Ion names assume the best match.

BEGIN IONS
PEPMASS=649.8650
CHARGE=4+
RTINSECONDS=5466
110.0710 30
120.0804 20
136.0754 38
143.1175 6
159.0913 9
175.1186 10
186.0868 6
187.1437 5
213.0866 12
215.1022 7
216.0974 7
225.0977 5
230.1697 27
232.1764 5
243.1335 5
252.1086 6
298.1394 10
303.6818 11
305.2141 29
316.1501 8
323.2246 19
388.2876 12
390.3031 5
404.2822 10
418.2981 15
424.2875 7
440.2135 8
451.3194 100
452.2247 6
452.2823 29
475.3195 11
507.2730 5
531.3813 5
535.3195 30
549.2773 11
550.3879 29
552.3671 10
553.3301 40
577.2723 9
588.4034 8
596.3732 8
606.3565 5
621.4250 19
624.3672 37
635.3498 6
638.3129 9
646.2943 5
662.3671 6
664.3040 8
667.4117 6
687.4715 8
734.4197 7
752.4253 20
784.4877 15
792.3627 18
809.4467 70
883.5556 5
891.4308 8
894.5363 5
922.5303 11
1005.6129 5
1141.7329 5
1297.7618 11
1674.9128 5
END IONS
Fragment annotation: y1 +K[+304.2071] = 451.32; y2 +V = 550.39; y3 +A = 621.43; y4 +Y = 784.49; y5 +V = 883.56; y12 = 1674.91; b1 +[+304.2071]-F = 452.28; b2 +T = 553.33; b3 +A = 624.37; b4 +Q = 752.43; b5 +G = 809.45; b6 +L = 922.53; b2-H2O = 535.32; b3-H2O = 606.36; b4-H2O = 734.42; a1 = 424.29; a3 = 596.37; a6 = 894.54; int. QG = 186.09; int. PD = 213.09; int. SQ = 216.10; int. HS = 225.10; int. NH = 252.11; int. PDLN = 440.21; int. LNHS = 452.22; int. PDLNH = 577.27; int. PDLNHS = 664.30; imm. H = 110.07; imm. F = 120.08; imm. Y = 136.08; intact tag = 305.21
Proposed peptide: [+304.2071]-FTAQGLPDLNHSQVYAVK[+304.2071]
Confidence: 0.99
Lower-ranked matches: nothing close
Monoisotopic mass: 2595.4306 Da; Explained intensity: 67%; Cleavages seen: 11 of 17; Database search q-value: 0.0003; Protein: Regulator of nonsense transcripts 1 (Upf1, Q9EPU0); Position in protein: 469-486; Taxon: Mus musculus; Observed mass: 2595.431 Da; Residues the ladder does not order: P7-Q13

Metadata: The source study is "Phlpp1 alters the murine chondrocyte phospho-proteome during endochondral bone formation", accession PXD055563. Sample species: Mus musculus. Recorded for this sample: material: chondrocytes; extract: total protein (unenriched); fraction: 01. Proteolytic enzyme: trypsin. The measurements were made on Orbitrap Fusion Lumos.